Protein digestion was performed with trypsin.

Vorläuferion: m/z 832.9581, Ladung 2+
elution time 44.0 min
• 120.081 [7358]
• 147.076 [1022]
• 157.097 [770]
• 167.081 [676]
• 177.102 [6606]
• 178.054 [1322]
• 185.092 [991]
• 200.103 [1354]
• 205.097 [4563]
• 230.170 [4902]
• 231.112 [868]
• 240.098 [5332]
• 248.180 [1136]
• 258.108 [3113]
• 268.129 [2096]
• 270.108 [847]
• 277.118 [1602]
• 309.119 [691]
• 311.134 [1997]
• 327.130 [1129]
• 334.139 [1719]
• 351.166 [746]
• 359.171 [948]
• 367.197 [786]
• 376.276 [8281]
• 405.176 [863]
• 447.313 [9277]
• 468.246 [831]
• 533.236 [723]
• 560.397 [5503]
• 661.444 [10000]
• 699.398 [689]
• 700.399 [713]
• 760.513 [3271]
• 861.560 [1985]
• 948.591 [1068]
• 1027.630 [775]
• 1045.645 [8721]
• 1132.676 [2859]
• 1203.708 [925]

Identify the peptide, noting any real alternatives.
GFEQASPSTVTLAK[+229.1629]
Probability: 99%

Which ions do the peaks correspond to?
120.08 is F immonium, 157.10 is int(SP-CO), 167.08 is int(SP-H2O), 177.10 is a2, 185.09 is int(SP), 200.10 is int(QA), 205.10 is b2, 230.17 is tag ion, 240.10 is int(EQ-H2O), 258.11 is int(EQ), 277.12 is int(FE), 334.14 is b3, 376.28 is y1, 405.18 is int(FEQ), 447.31 is y2, 533.24 is b5, 560.40 is y3, 661.44 is y4, 760.51 is y5, 861.56 is y6, 948.59 is y7, 1027.63 is y8-H2O, 1045.65 is y8, 1132.68 is y9, 1203.71 is y10

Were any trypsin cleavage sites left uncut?
It has none.

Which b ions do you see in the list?
b2, b3 and b5.